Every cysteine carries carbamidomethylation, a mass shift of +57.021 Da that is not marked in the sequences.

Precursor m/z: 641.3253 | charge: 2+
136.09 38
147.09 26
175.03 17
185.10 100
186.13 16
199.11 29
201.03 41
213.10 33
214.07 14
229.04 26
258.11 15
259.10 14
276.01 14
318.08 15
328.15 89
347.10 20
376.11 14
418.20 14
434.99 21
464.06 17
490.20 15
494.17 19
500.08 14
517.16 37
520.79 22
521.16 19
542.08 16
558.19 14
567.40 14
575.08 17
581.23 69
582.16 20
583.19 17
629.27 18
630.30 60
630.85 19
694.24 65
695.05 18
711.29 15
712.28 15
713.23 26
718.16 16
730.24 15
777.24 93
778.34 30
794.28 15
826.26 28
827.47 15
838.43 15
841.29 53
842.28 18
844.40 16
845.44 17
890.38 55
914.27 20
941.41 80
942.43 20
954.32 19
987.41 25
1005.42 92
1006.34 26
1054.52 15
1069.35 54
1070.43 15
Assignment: VLDLM(ox)LSM(ox)AEK
Confidence: 0.99
Modified residues: oxidation on M5 and oxidation on M8
Elemental formula: C54H96N12O19S2
Calculated monoisotopic mass: 1280.6356 Da
Error: +0.3 ppm
Share of listed intensity explained: 35%
Bonds covered: 9 of 10
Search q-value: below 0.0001
Protein's organism: Trichodesmium erythraeum
Neutral mass: 1280.636 Da
What each peak is: 147.09 = y(1); 185.10 = a(2); 213.10 = b(2); 258.11 = y(2)-H2O; 276.01 = y(2); 328.15 = b(3); 347.10 = y(3); 494.17 = y(4); 581.23 = y(5); 582.16 = y(5) iso1; 694.24 = y(6); 695.05 = y(6) iso1; 841.29 = y(7); 842.28 = y(7) iso1; 954.32 = y(8); 1069.35 = y(9); 1070.43 = y(9) iso1

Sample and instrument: Material from Trichodesmium erythraeum IMS101 was analysed. Conditions of this sample: strain: IMS101. The protease used was trypsin. Instrument for these spectra: Orbitrap Fusion. The fragment scans are low resolution (about ±0.5 m/z).